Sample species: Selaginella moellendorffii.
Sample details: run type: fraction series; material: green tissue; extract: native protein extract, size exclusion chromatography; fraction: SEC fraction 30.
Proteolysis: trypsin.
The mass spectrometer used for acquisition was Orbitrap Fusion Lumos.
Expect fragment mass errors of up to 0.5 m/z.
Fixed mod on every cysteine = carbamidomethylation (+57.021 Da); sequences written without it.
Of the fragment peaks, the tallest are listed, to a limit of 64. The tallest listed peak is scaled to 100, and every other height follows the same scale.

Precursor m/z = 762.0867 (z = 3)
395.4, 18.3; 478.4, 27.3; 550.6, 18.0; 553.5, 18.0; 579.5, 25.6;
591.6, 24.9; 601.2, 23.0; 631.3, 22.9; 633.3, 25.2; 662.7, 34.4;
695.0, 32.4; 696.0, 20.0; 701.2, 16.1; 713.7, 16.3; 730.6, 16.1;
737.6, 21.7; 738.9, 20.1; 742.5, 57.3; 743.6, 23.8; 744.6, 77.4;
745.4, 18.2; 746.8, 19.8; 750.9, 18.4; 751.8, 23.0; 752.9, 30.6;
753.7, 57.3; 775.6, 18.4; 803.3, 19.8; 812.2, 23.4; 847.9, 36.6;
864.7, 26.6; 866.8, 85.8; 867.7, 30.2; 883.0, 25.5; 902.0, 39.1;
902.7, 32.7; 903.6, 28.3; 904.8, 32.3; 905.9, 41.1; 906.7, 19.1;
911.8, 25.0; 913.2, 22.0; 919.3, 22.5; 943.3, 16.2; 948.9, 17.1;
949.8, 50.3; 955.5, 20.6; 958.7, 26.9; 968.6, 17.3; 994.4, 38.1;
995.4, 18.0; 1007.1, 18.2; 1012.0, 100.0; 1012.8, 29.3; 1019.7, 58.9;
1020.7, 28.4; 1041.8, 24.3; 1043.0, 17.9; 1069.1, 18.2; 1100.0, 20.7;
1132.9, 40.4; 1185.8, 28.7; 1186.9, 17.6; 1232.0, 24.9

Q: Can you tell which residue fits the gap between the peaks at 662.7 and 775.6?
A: Taking the difference yields 112.9, in agreement with leucine or isoleucine (L/I), residue mass 113.1.

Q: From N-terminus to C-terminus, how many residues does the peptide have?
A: Peptide length = 21 residues.

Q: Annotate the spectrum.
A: y4 = 478.4 | y10 2+ = 550.6 | y5 = 591.6 | y11 2+ = 601.2 | y6 = 662.7 | y7 = 775.6 | b15-H2O 2+ = 803.3 | b15 2+ = 812.2 | b16 2+ = 847.9 | y16 2+ = 883.0 | y17 2+ = 911.8 | y19 2+ = 1012.0 | b11 = 1185.8 | b11 isotope = 1186.9

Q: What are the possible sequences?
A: YVSLGEQHGLTPVQLALGFVR, high, 99%

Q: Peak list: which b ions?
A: b11, b15 and b16.

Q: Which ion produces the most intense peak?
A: The peak at m/z 1012.0 comes from y19 2+, that is, the last 19 residues (SLGEQHGLTPVQLALGFVR), charge 2+.

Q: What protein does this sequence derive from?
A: NADP-dependent oxidoreductase domain-containing protein (SELMODRAFT_156521, D8SLU1), residues 284 to 304.